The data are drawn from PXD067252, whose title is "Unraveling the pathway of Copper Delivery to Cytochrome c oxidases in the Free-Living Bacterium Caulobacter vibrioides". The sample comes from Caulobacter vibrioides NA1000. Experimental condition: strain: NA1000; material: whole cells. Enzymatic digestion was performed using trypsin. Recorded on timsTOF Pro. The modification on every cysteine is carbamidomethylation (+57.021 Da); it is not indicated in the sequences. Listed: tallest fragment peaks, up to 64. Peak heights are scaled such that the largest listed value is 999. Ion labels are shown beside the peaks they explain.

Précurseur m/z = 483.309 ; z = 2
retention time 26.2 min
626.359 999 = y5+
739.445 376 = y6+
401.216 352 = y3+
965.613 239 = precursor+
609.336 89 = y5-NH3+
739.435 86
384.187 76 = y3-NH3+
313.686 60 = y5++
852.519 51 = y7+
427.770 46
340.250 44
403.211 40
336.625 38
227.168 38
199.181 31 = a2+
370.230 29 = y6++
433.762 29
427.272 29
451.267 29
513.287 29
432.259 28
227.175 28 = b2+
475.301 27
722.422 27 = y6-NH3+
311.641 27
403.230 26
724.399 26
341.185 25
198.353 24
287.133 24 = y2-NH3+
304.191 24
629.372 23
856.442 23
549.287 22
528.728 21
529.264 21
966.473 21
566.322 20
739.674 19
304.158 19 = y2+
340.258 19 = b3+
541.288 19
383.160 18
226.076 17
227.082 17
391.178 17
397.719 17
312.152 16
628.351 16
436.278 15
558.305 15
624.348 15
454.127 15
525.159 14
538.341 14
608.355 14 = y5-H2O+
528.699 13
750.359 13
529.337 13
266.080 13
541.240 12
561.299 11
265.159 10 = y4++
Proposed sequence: LLLPKPER [secure]
Modified residues: none | Intensity explained: 69% | Cleavages seen: 6 of 7 | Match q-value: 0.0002 | From protein: Segregation and condensation protein A (scpA, A0A0H3C8X5) | Protein positions: 93-100 | Taxon: Caulobacter vibrioides | Observed mass: 964.603 Da | Order taken from the database: E7-R8